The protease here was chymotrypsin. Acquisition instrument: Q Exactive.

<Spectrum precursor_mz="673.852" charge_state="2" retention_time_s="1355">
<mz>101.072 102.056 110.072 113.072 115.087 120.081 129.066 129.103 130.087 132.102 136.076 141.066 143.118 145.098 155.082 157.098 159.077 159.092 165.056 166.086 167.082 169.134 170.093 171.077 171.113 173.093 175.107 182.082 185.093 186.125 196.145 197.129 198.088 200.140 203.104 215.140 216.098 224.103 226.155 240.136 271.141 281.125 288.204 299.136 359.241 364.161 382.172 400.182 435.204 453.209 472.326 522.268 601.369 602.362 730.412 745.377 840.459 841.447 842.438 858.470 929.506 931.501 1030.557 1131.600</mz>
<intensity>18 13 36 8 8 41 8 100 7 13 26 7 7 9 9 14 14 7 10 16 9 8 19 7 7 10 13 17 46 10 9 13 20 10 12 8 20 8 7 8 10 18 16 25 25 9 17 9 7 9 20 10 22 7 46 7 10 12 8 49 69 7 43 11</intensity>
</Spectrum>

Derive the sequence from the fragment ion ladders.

A precursor at m/z 673.852 with charge 2+ means a neutral mass of 1345.689 Da.

With water plus a proton (19.018) as the starting point, the y ladder from the C-terminus reads:
y1 132.102: +113.084 = L/I
y2 288.204: +156.102 = R
y3 359.241: +71.037 = A
y4 472.326: +113.085 = L/I
y5 601.369: +129.043 = E
y6 730.412: +129.043 = E
y7 858.470: +128.058 = Q
y8 929.506: +71.036 = A
y9 1030.557: +101.051 = T
y10 1131.600: +101.043 = T
Beyond the last y ion, up to the whole peptide (MH+): 215.10 = tentatively N + T, or Q + S, order unknown

So far the sequence reads {215.10}TTAQEELARL, with masses in place of the unread parts. I and L are not distinguished.

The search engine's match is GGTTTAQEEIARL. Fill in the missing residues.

215.10 Da is GGT, whose residues add up to 215.091.
The peptide's calculated mass is 1345.684 Da.

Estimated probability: 0.99
Peaks accounted for: 101.072 (imm(Q)); 102.056 (imm(E)); 132.102 (y1); 198.088 (b3-H2O); 216.098 (b3); 288.204 (y2); 299.136 (b4-H2O); 359.241 (y3); 400.182 (b5-H2O); 472.326 (y4); 601.369 (y5); 730.412 (y6); 840.459 (y7-H2O); 841.447 (y7-NH3); 858.470 (y7); 929.506 (y8); 1030.557 (y9); 1131.600 (y10)